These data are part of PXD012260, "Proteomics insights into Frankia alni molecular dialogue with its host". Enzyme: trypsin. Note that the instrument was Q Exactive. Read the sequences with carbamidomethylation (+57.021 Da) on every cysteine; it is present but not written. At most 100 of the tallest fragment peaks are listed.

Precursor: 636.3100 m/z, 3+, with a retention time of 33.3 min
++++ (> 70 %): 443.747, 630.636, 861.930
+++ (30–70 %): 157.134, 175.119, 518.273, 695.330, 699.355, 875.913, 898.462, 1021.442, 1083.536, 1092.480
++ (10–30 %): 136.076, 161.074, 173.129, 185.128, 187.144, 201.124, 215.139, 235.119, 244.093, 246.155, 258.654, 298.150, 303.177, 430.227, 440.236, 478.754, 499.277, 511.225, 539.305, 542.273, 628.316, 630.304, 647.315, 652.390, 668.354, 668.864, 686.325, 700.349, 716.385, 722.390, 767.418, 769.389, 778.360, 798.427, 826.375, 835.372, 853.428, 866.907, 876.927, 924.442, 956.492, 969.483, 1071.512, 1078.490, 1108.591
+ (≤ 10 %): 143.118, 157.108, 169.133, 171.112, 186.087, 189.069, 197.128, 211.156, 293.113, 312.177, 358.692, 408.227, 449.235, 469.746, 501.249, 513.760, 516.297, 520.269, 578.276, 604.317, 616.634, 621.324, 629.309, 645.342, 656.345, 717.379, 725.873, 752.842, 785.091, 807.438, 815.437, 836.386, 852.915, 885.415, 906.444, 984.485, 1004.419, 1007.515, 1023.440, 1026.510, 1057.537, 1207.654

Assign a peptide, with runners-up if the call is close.
* RVFDEMGADAVAEANRR - very strong

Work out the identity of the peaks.
175.119 [y1]; 516.297 [y4]; 258.654 [y4++]; 645.342 [y5]; 716.385 [y6]; 358.692 [y6++]; 815.437 [y7]; 408.227 [y7++]; 443.747 [y8++]; 695.330 [y13++]; 752.842 [y14++]; 826.375 [y15++]; 875.913 [y16++]; 518.273 [b4]; 647.315 [b5]; 778.360 [b6]; 835.372 [b7]; 1021.442 [b9]; 511.225 [b9++]; 1092.480 [b10]; 866.907 [b16++]; 157.108 [y1-H2O]; 499.277 [y4-NH3]; 628.316 [y5-NH3]; 699.355 [y6-NH3]; 798.427 [y7-NH3]; 984.485 [y9-NH3]; 686.325 [y13-H2O++]; 501.249 [b4-NH3]; 629.309 [b5-H2O]; 1004.419 [b9-NH3]; 630.304 [parent-H2O+++]; 630.636 [parent-NH3+++]; 143.118 [int(AV-CO)]; 161.074 [int(MG-CO)]; 171.112 [int(AV)]; 186.087 [int(AN)]; 189.069 [int(MG)]; 244.093 [int(GAD)]